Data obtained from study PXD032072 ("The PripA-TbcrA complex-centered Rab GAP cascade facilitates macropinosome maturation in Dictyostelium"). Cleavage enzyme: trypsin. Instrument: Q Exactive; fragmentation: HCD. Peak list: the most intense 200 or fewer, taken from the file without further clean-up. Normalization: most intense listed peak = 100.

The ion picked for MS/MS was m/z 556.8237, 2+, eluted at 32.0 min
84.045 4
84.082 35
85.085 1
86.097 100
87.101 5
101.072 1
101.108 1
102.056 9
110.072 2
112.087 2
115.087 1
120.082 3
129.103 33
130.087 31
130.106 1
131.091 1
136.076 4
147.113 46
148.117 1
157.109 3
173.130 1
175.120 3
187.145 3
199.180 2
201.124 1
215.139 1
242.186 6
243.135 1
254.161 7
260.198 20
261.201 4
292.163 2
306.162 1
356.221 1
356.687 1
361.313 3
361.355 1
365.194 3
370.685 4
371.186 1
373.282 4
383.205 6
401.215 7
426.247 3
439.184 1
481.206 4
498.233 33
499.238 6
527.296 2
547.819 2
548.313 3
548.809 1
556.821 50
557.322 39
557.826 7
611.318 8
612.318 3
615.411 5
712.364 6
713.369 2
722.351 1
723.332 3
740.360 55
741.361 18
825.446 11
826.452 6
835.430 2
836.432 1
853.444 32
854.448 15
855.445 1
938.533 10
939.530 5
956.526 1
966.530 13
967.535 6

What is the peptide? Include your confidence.
1. RPEN[Deamidated]LEILK [99%]

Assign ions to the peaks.
86.097 -> immonium L/I, 740.360 -> b6, 556.821 -> precursor^2, 147.113 -> y1, 557.322 -> precursor^2+i, 84.082 -> immonium K-NH3, 129.103 -> y1-H2O, 498.233 -> b4, 853.444 -> b7, 130.087 -> y1-NH3, 260.198 -> y2, 741.361 -> b6+i, 854.448 -> b7+i, 966.530 -> b8, 825.446 -> a7, 938.533 -> a8, 102.056 -> immonium E, 611.318 -> b5, 557.826 -> precursor^2+2i, 254.161 -> b2, 826.452 -> a7+i, 967.535 -> b8+i, 712.364 -> a6, 383.205 -> b3, 499.238 -> b4+i, 242.186 -> y2-H2O, 615.411 -> y5, 87.101 -> immonium L/I+i, 939.530 -> a8+i, 481.206 -> b4-NH3, 84.045 -> immonium E-H2O, 373.282 -> y3, 370.685 -> b6^2, 261.201 -> y2+i, 365.194 -> b3-H2O, 723.332 -> b6-NH3, 612.318 -> b5+i, 548.313 -> precursor-NH3^2, 547.819 -> precursor-H2O^2, 713.369 -> a6+i, 835.430 -> b7-H2O, 112.087 -> immonium R-NH3, 148.117 -> y1+i, 855.445 -> b7+2i, 243.135 -> LE internal, 956.526 -> y8, 101.108 -> immonium K, 722.351 -> b6-H2O, 371.186 -> b6^2+i, 306.162 -> b5^2, 215.139 -> LE-CO internal, 836.432 -> b7-H2O+i, 85.085 -> immonium K-NH3+i, 130.106 -> y1-H2O+i, 131.091 -> y1-NH3+i, 356.221 -> LEI internal

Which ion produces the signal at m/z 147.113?
At m/z 147.113 the ion is y1, which denotes the last residue (K), charge 1+.

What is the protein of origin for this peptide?
PH domain-containing protein DDB_G0275795 (DDB_G0275795, Q1ZXL0), residues 55 to 63.